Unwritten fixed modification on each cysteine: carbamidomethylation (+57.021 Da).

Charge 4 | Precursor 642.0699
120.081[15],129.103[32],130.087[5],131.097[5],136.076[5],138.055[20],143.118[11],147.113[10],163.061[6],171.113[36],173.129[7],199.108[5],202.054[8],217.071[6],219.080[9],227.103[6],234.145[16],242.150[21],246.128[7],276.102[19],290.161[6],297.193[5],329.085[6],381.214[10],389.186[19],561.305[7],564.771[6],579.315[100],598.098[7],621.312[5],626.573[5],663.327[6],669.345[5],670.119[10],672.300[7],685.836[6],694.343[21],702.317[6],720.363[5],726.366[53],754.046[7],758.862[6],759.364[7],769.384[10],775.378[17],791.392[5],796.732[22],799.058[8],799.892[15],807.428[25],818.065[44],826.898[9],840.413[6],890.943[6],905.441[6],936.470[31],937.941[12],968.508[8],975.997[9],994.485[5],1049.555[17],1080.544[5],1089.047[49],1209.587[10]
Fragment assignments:
m/z 120.081: F immonium
m/z 129.103: y1-H2O
m/z 130.087: y1-NH3
m/z 143.118: a2
m/z 147.113: y1
m/z 171.113: b2
m/z 199.108: internal PT
m/z 219.080: internal AM[+15.9949]
m/z 227.103: internal PE
m/z 234.145: y2
m/z 242.150: b3
m/z 276.102: internal GAM[+15.9949]
m/z 290.161: y5²⁺
m/z 381.214: y3
m/z 389.186: b4
m/z 561.305: y5-H2O
m/z 579.315: y5
m/z 669.345: y11²⁺
m/z 672.300: b7
m/z 694.343: y6
m/z 726.366: y19³⁺
m/z 758.862: b14²⁺
m/z 759.364: b14²⁺ iso1
m/z 769.384: y13²⁺
m/z 775.378: y20³⁺
m/z 799.058: y21³⁺
m/z 807.428: y7
m/z 818.065: y22³⁺
m/z 826.898: y14²⁺
m/z 890.943: y15²⁺
m/z 936.470: y8
m/z 975.997: y17²⁺
m/z 1049.555: y9
m/z 1089.047: y19²⁺
m/z 1209.587: y10
Ranking:
* LGAM[+15.9949]PEGLKDAEKCIELDPTFSK	confident
Calculated monoisotopic mass: 2564.2502 Da
Cleavages seen: 19 of 22
Protein match: Hsp70-Hsp90 organizing protein 1 (HOP1, Q9LNB6)
Location: 430-452
Organism: Arabidopsis thaliana
Measured neutral mass: 2564.250 Da
Residues whose order the peaks leave open: P5-E6, A11-E12, P19-T20

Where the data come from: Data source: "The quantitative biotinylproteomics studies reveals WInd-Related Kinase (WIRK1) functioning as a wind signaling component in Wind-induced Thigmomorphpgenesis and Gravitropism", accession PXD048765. Sample origin: Arabidopsis thaliana. Sample details: material: aerial parts; treatment: wind 4 m/s for 5 min; genotype: MKK1-TurboID transgenic. Instrument used: Orbitrap Fusion Lumos.